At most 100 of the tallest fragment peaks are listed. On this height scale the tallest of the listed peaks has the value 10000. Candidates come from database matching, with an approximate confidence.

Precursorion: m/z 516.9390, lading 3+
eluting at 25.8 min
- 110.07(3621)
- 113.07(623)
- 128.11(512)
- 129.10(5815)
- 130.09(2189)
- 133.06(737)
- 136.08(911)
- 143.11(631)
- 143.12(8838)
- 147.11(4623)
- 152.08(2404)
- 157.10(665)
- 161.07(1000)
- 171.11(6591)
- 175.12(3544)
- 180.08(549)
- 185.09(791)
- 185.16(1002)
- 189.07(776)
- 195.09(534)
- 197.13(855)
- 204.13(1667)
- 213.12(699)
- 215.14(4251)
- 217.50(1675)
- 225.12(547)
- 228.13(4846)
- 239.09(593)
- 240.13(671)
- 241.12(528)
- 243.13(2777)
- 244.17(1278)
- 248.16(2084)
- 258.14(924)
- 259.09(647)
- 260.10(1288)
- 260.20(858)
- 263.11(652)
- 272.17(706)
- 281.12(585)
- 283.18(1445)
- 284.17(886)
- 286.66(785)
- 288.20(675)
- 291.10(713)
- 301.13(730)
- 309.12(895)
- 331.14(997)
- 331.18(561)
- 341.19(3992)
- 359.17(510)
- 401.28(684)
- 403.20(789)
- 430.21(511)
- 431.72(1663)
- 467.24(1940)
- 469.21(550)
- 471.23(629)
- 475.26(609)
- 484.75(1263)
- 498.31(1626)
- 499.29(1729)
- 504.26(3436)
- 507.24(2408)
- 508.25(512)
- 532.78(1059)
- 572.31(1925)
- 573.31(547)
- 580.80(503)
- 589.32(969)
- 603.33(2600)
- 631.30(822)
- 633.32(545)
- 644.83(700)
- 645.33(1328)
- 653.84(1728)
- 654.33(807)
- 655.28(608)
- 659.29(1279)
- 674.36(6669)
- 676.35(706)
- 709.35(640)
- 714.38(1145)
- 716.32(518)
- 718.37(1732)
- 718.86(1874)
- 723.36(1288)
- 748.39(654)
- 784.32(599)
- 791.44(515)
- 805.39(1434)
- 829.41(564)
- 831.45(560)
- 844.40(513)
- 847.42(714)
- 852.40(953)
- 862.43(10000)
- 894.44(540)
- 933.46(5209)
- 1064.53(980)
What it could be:
  IEELGSELKEHHK | 99%
Precursor error: +0.5 ppm | Bond coverage: 7 of 12 | Protein match: DNA polymerase alpha subunit B (Pola2, P33611) | Residues the ladder does not order: G5-E7, L8-H11
What each peak is:
| m/z | ion |
|---|---|
| 110.07 | imm H |
| 129.10 | y1-18 |
| 130.09 | y1-17 |
| 147.11 | y1 |
| 215.14 | a2 |
| 225.12 | b2-18 |
| 243.13 | b2 |
| 284.17 | y2 |
| 532.78 | y9^2 |
| 580.80 | y10-17^2 |
| 589.32 | y10^2 |
| 633.32 | b11^2 |
| 644.83 | y11-18^2 |
| 645.33 | y11-17^2 |
| 653.84 | y11^2 |
| 709.35 | y12-18^2 |
| 718.37 | y12^2 |
| 791.44 | y6 |
| 1064.53 | y9 |

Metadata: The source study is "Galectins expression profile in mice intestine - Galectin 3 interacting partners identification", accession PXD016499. The biological source of the sample is Mus musculus. Conditions of this sample: strain: C57BL/6; material: jejunum enterocytes. Peptides were produced with trypsin as the protease. The experiment used HCD for fragmentation.